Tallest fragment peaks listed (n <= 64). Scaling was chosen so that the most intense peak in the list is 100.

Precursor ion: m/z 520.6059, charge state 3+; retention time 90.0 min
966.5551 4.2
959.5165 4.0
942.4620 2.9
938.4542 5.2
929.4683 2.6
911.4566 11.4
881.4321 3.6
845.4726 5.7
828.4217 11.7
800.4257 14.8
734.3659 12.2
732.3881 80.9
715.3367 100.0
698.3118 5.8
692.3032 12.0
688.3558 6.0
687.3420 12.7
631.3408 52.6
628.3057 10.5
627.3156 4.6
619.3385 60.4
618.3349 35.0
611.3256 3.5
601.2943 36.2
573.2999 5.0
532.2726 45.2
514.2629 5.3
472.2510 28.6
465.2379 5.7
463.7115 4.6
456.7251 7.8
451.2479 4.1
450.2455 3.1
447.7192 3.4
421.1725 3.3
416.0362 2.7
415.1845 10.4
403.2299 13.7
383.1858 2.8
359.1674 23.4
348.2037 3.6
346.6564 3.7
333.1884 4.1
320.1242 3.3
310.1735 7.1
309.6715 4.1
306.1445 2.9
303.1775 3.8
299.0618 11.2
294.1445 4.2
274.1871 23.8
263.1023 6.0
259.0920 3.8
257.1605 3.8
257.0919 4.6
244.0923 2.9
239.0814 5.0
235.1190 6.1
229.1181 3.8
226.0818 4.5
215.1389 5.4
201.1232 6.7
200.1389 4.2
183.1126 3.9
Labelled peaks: 274.1871 y2 +VR; 403.2299 y3 +E; 532.2726 y4 +E; 631.3408 y5 +V; 732.3881 y6 +T; 845.4726 y7 +I; 959.5165 y8 +N; 359.1674 b3 +RSD; 472.2510 b4 +I; 601.2943 b5 +E; 715.3367 b6 +N; 828.4217 b7 +I; 929.4683 b8 +T; 465.2379 b8^2+; 257.1605 y2-NH3; 514.2629 y4-H2O; 698.3118 b6-NH3; 911.4566 b8-H2O; 456.7251 b8-NH3^2+; 573.2999 a5; 687.3420 a6; 800.4257 a7; 183.1126 int(TV-H2O); 201.1232 int(TV); 215.1389 int(IT); 226.0818 int(EN-H2O); 229.1181 int(DI); 244.0923 int(EN); 259.0920 int(EE)
Best hit: RSDIENITVEEVR (99%)
Modified residues: none
Elemental formula: C64H110N20O25
Theoretical neutral mass: 1558.7951 Da
Error: +0.5 ppm
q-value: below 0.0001
From protein: Ferrous iron transport protein A (feoA-1, Q8KBP2)
Location: 63-75
Taxon: Chlorobaculum tepidum
Order taken from the database: R1-D3, V12-R13

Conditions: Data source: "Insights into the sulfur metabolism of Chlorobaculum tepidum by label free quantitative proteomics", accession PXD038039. Organism: Chlorobaculum tepidum TLS. Recorded for this sample: material: whole cell lysate; time: 40 hours post incubation. enzyme=trypsin. Dissociation method: HCD.